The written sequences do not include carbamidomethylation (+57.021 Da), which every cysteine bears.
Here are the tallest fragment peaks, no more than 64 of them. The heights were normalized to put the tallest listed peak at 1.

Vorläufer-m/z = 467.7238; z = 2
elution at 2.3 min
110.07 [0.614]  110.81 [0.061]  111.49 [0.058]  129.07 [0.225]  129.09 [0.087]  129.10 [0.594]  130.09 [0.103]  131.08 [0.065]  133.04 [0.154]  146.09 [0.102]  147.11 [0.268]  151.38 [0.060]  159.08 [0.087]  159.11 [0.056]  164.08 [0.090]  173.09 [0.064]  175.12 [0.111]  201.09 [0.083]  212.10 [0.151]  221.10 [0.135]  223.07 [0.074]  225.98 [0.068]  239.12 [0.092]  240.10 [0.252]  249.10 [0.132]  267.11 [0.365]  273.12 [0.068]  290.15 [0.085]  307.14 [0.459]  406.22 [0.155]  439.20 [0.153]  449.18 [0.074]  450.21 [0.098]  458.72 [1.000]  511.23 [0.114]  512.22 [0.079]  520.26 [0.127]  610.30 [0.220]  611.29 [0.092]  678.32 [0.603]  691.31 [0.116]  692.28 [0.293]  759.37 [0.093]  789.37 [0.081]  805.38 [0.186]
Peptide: QQGTNVCK - 0.99
PTMs: only the fixed ones | Calculated mass: 933.4338 Da | Share of listed intensity explained: 56% | Backbone bonds with an ion: 5 of 7 | Measured neutral mass: 933.433 Da
Ion assignments: y1-H2O (129.10); y1-NH3 (130.09); int GT-CO (131.08); C(cam) immonium (133.04); y1 (147.11); int GT (159.08); b2-H2O (239.12); b2-NH3 (240.10); int GTN (273.12); y2 (307.14); y3 (406.22); precursor-H2O^2 (458.72); b5-H2O (511.23); b5-NH3 (512.22); y4 (520.26); b6-H2O (610.30); b6-NH3 (611.29); y6 (678.32); y7-NH3 (789.37)

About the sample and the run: The material is from Scophthalmus maximus. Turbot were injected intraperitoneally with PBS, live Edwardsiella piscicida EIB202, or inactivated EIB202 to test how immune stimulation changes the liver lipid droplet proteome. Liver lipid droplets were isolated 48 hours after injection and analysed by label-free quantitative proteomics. The sample: material: liver lipid droplets; time: 48 hours post-injection; treatment: PBS injection (control). Protease used: trypsin. Run on Q Exactive HF, fragmented with HCD.